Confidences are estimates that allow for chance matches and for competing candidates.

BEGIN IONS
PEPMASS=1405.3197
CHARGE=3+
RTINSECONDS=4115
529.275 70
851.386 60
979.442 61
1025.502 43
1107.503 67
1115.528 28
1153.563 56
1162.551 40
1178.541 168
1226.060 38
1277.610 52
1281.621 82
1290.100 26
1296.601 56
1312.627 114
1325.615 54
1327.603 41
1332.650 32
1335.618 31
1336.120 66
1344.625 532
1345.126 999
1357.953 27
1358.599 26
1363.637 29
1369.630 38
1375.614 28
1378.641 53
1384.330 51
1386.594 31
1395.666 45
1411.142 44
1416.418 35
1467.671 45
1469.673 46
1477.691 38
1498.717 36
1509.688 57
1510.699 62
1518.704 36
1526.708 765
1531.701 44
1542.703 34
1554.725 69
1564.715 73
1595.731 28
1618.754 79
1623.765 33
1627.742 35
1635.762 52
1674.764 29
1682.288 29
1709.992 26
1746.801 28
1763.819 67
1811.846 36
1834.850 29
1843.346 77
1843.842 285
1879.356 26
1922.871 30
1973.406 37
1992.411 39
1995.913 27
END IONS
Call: DRVSAPPGSSAQQNMPPQM(ox)MGGPIQASAEVAQQGTM(ox)WQGR (confidence 70%); else DRVSAPPGSSAQQNMPPQMM(ox)GGPIQASAEVAQQGTM(ox)WQGR (confidence 15%)
The peaks do not settle the modification site.
Species: Mus musculus; Neutral mass: 4212.937 Da
Interpreted peaks, assuming the first: 529.275 -> b(5), 851.386 -> y(7), 979.442 -> y(8), 1025.502 -> b(11), 1107.503 -> y(9), 1153.563 -> b(12), 1178.541 -> y(10), 1226.060 -> b(24)++, 1277.610 -> y(11), 1281.621 -> b(13), 1290.100 -> b(25)++, 1312.627 -> y(25)-CH4SO++, 1325.615 -> b(26)++, 1335.618 -> y(25)-H2O++, 1336.120 -> y(25)-NH3++, 1344.625 -> y(25)++, 1345.126 -> y(25)++ isotope, 1378.641 -> b(14)-NH3, 1395.666 -> b(14), 1477.691 -> y(13), 1498.717 -> a(15), 1509.688 -> b(15)-NH3, 1510.699 -> b(15)-NH3 isotope, 1518.704 -> b(30)++, 1526.708 -> b(15), 1564.715 -> y(14), 1623.765 -> b(16), 1635.762 -> y(15), 1682.288 -> b(33)++, 1746.801 -> y(16)-NH3, 1763.819 -> y(16), 1834.850 -> b(36)++, 1843.346 -> y(35)++, 1843.842 -> y(35)++ isotope, 1995.913 -> b(19)

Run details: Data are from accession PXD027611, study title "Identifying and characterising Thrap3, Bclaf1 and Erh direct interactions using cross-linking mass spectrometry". The sample was sourced from Mus musculus. Recorded for this sample: strain: mouse embryonic stem cells; material: nuclear extract; treatment: DSSO cross-linking; extract: anti-ARID1A immunoprecipitation, high-pH reversed-phase fractionated. Proteolysis: trypsin. For these measurements the instrument was Orbitrap Fusion Lumos and fragmentation was done by CID.